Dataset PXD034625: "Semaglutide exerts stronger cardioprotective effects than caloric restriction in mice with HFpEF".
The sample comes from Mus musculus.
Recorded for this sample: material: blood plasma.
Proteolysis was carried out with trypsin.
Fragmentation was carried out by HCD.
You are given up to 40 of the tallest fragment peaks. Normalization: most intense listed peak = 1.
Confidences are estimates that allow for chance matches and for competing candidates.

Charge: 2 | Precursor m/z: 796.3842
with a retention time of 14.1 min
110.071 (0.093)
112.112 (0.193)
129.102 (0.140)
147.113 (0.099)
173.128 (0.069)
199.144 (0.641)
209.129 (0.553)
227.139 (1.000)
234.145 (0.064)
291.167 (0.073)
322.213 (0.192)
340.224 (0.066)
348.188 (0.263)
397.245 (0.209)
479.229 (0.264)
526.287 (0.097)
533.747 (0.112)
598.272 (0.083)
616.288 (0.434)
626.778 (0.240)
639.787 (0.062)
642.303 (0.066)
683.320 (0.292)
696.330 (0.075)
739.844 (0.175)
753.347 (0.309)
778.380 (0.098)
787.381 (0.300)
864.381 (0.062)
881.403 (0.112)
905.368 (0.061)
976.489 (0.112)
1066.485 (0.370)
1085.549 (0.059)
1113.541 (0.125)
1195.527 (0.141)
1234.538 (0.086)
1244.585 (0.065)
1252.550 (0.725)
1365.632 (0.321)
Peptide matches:
1. (+26.02)-LSIGEGQQHHMGGSK - 70%
2. other - 30%
Observed mass: 1590.754 Da
Interpreted peaks: 110.07 Imm-H; 112.11 a1; 129.10 y1-H2O; 147.11 y1; 199.14 a2; 209.13 b2-H2O; 227.14 b2; 234.15 y2; 291.17 y3; 322.21 b3-H2O; 340.22 b3; 348.19 y4; 397.25 b4; 479.23 y5; 526.29 b5; 533.75 y10 2+; 598.27 y11 2+; 616.29 y6; 626.78 y12 2+; 642.30 b12-H2O 2+; 683.32 y13 2+; 753.35 y7; 787.38 prec-H2O 2+; 864.38 y8-NH3; 881.40 y8; 976.49 b9; 1066.49 y10; 1085.55 a10; 1113.54 b10; 1195.53 y11; 1234.54 y12-H2O; 1244.59 b11; 1252.55 y12; 1365.63 y13